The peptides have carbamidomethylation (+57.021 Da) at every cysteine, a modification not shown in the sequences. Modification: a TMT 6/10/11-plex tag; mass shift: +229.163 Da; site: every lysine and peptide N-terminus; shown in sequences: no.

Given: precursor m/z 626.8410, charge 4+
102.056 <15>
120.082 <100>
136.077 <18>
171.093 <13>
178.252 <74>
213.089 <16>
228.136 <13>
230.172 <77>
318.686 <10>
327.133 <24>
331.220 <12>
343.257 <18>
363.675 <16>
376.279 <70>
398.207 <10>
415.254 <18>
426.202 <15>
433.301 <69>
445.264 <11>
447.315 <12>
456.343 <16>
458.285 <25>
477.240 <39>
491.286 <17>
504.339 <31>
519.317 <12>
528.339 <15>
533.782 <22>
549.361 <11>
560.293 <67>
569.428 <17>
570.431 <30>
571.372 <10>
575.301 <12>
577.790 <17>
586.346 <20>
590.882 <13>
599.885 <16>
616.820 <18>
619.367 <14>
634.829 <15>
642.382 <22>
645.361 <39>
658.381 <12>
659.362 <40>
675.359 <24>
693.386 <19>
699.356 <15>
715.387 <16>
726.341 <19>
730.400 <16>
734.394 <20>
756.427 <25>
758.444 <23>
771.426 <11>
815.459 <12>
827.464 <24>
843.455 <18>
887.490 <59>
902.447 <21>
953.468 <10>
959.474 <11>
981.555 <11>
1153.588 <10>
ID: QGLNNAPDNVLEFAVGPM(diox)K (90%)
Elemental formula: C104[13C]8H180N26[15N]2O34S
Calculated monoisotopic mass: 2503.3147 Da
Mass error: +8.1 ppm
Explained intensity: 30%
Cleavages seen: 9 of 18
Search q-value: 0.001
Protein's organism: Desulfitobacterium hafniense
Annotation: Imm-F 120.082, whole tag 230.172, y1+ 376.279, b5+ 756.427, internal PDN 327.133, b6+ 827.464, b4+ 642.382, y4+ 693.386, b2+ 415.254, Imm-E 102.056, b3+ 528.339, internal PDNV 426.202, internal AVG 228.136, y3++ 318.686, b9+ 1153.588

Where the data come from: Origin (species): Desulfitobacterium hafniense DCB-2. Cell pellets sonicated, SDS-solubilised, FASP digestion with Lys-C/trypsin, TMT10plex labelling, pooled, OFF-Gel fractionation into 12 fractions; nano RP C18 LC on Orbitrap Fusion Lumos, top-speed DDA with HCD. The digestion used trypsin. Fragmentation by HCD; spectra measured on Orbitrap Fusion Lumos.